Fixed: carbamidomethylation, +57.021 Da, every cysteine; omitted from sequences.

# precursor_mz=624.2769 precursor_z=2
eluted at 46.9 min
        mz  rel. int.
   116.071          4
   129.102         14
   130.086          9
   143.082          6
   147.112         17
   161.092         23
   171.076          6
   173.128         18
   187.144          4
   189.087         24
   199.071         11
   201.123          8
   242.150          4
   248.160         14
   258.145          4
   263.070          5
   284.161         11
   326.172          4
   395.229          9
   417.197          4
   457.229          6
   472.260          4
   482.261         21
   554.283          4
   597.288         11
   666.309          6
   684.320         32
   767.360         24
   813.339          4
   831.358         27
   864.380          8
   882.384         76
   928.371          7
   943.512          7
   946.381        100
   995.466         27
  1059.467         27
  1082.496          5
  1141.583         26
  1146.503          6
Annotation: 129.10 y1-H2O | 130.09 y1-NH3 | 147.11 y1 | 161.09 a2 | 171.08 b2-H2O | 173.13 internal-SI-CO | 189.09 b2 | 201.12 internal-SI | 248.16 y2 | 263.07 internal-DM(ox) | 284.16 b3-H2O | 395.23 y3 | 417.20 b4 | 482.26 y4 | 597.29 y5 | 666.31 y6-H2O | 684.32 y6 | 767.36 y7-CH4SO | 813.34 y7-H2O | 831.36 y7 | 882.38 y8-CH4SO | 928.37 y8-H2O | 946.38 y8 | 995.47 y9-CH4SO | 1059.47 y9 | 1082.50 y10-CH4SO | 1146.50 y10
Rank 1: TSIDM(ox)SDSFTK
Confidence: 99%
Modifications: oxidation on M5
Molecular formula: C51H82N12O22S
Mass error: +0.4 ppm
Bond coverage: 10 of 10
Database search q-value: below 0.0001
Source protein: Uncharacterized protein (g.18179, A0A1B6FYU9)
Position in protein: 128-138
Stretches of unproven order: none

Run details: Digestion protease: trypsin. Note that the instrument was Orbitrap Fusion Lumos.